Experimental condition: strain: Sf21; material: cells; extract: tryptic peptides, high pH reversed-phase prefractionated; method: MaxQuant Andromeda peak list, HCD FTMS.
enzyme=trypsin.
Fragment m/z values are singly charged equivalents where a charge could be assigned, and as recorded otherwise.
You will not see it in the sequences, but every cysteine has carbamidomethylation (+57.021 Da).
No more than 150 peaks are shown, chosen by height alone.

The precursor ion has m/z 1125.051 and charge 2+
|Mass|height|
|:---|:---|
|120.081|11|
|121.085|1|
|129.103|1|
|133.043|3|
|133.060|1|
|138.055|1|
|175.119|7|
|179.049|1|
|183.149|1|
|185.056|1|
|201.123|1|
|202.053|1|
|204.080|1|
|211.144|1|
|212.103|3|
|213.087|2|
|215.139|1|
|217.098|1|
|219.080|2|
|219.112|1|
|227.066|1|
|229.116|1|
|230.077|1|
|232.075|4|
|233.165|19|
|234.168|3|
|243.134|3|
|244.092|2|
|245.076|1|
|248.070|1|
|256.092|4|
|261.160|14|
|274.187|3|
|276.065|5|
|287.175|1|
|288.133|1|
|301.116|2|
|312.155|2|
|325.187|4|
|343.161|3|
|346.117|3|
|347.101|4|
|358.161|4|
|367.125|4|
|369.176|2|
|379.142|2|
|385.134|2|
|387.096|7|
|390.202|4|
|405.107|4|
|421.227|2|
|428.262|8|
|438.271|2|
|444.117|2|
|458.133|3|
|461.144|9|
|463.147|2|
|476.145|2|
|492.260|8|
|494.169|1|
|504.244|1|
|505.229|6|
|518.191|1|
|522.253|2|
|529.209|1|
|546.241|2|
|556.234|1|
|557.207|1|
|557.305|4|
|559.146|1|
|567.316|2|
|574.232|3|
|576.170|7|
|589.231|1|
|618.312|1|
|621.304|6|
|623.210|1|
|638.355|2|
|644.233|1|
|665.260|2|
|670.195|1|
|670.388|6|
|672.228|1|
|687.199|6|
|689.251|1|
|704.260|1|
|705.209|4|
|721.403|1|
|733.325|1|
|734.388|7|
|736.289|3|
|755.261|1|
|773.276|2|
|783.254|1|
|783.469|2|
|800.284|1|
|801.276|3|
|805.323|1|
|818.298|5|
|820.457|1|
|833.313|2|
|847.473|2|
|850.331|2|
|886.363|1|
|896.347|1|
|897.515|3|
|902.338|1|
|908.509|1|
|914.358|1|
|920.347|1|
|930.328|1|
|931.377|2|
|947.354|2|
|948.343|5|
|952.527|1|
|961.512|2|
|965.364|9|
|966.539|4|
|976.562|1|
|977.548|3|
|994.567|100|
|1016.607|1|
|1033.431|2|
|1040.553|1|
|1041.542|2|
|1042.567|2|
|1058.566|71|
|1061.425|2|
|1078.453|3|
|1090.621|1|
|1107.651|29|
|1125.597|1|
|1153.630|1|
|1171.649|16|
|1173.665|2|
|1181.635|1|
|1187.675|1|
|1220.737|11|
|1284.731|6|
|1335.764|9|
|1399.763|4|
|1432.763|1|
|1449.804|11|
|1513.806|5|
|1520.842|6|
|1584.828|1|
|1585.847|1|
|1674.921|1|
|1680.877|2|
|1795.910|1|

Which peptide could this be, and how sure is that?
FLEDCANDIIPNILEAM(ox)VR
P(correct): 0.99
Could also be: -

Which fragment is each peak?
120.081 -> immonium F; 121.085 -> immonium F 13C; 133.043 -> immonium C(cam); 175.119 -> y1; 233.165 -> a2; 234.168 -> a2 13C; 261.160 -> b2; 274.187 -> y2; 301.116 -> internal AND; 325.187 -> internal IPN; 343.161 -> internal NDI; 346.117 -> internal CAN; 347.101 -> internal DCA; 358.161 -> internal LED; 387.096 -> internal EDC-H2O; 390.202 -> b3; 405.107 -> internal EDC; 421.227 -> y3; 428.262 -> y4-CH4SO; 438.271 -> internal IIPN; 461.144 -> internal DCAN; 476.145 -> internal EDCA; 492.260 -> y4; 505.229 -> b4; 518.191 -> internal LEDC; 557.305 -> y5-CH4SO; 567.316 -> internal PNILE; 621.304 -> y5; 638.355 -> internal PNILEA; 665.260 -> b5; 670.388 -> y6-CH4SO; 734.388 -> y6; 783.469 -> y7-CH4SO; 833.313 -> b7-NH3; 847.473 -> y7; 897.515 -> y8-CH4SO; 947.354 -> b8-H2O; 948.343 -> b8-NH3; 961.512 -> y8; 965.364 -> b8; 994.567 -> y9-CH4SO; 1040.553 -> y9-H2O; 1041.542 -> y9-NH3; 1058.566 -> y9; 1061.425 -> b9-NH3; 1078.453 -> b9; 1107.651 -> y10-CH4SO; 1153.630 -> y10-H2O; 1171.649 -> y10; 1220.737 -> y11-CH4SO; 1284.731 -> y11; 1335.764 -> y12-CH4SO; 1399.763 -> y12; 1449.804 -> y13-CH4SO; 1513.806 -> y13; 1520.842 -> y14-CH4SO; 1584.828 -> y14; 1680.877 -> y15-CH4SO; 1795.910 -> y16-CH4SO

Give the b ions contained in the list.
b2, b3, b4, b5, b8 and b9.

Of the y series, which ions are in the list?
y1, y2, y3, y4, y5, y6, y7, y8, y9, y10, y11, y12, y13 and y14.